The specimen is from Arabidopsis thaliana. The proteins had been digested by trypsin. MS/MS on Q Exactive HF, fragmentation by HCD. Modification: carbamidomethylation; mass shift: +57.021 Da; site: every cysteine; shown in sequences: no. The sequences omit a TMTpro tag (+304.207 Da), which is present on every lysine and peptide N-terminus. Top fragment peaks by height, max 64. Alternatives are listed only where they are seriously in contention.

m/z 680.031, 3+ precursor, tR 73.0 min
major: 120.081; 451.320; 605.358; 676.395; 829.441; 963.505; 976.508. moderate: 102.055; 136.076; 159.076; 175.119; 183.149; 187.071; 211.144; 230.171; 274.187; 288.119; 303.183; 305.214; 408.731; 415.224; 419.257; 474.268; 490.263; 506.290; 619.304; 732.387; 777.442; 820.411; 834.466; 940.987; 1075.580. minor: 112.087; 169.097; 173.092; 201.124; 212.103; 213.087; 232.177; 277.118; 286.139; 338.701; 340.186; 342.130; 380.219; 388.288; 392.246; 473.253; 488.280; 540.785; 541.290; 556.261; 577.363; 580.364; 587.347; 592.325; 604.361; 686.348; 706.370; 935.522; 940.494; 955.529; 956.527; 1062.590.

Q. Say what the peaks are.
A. 102.055 -> immonium E | 112.087 -> immonium R-NH3 | 120.081 -> immonium F | 159.076 -> int(TG) | 173.092 -> int(AT) | 175.119 -> y1 | 183.149 -> int(PL-CO) | 187.071 -> int(GE) | 211.144 -> int(PL) | 274.187 -> y2 | 286.139 -> int(GEV) | 288.119 -> int(TGE) | 305.214 -> cleaved tag | 340.186 -> int(PLE) | 415.224 -> y7^2+ | 419.257 -> b1 | 488.280 -> b2-H2O | 490.263 -> y4 | 506.290 -> b2 | 556.261 -> int(PLESE) | 577.363 -> a3 | 587.347 -> b3-H2O | 605.358 -> b3 | 619.304 -> y5 | 676.395 -> b4 | 732.387 -> y6 | 777.442 -> b5 | 829.441 -> y7 | 834.466 -> b6 | 963.505 -> b7 | 976.508 -> y8 | 1075.580 -> y9

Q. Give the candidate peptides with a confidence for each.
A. NSVATGEVFPLESEVR (prob. 99%)

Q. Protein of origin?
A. 3-isopropylmalate dehydratase small subunit 2 (SSU2, Q9ZW84), residues 179 to 194 (shared; other genes: 1).

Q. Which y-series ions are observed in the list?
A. y1, y2, y4, y5, y6, y7, y8 and y9.